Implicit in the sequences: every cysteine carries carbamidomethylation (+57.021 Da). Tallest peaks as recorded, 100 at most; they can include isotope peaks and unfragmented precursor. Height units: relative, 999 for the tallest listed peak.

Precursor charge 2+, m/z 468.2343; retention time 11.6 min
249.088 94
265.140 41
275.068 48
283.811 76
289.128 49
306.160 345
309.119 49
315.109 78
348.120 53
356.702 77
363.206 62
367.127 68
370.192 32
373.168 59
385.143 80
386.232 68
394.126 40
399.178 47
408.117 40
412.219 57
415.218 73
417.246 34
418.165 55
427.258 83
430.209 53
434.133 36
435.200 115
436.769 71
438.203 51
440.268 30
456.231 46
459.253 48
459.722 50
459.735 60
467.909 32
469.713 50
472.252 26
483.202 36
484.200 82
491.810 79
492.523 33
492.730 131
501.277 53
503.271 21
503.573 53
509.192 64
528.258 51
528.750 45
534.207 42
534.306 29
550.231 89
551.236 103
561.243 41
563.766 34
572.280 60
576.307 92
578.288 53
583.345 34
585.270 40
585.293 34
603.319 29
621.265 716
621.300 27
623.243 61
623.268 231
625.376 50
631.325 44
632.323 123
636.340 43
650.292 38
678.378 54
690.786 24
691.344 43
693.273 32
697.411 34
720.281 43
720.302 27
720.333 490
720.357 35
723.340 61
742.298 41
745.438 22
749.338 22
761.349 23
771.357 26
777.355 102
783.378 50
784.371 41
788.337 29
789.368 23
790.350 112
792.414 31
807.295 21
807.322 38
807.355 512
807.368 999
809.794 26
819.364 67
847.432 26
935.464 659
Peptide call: KSVADEMR [99%]
Elemental formula: C37H66N12O14S; Theoretical neutral mass: 934.4542 Da; Explained intensity: 43%; Bonds covered: 7 of 7; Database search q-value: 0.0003; Precursor neutral mass: 934.454 Da
Ion assignments: 289.13 -> y2-NH3, 306.16 -> y2, 435.20 -> y3, 459.72 -> prec-NH3^2, 501.28 -> b5, 550.23 -> y4, 621.27 -> y5, 720.33 -> y6, 761.35 -> b7, 789.37 -> y7-H2O, 790.35 -> y7-NH3, 807.37 -> y7, 935.46 -> prec

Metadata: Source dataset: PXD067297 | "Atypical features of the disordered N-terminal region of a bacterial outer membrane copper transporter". Species of origin: Caulobacter vibrioides NA1000. The sample: strain: NA1000; medium: PYE. The proteins underwent trypsin digestion. Data acquired on timsTOF Pro.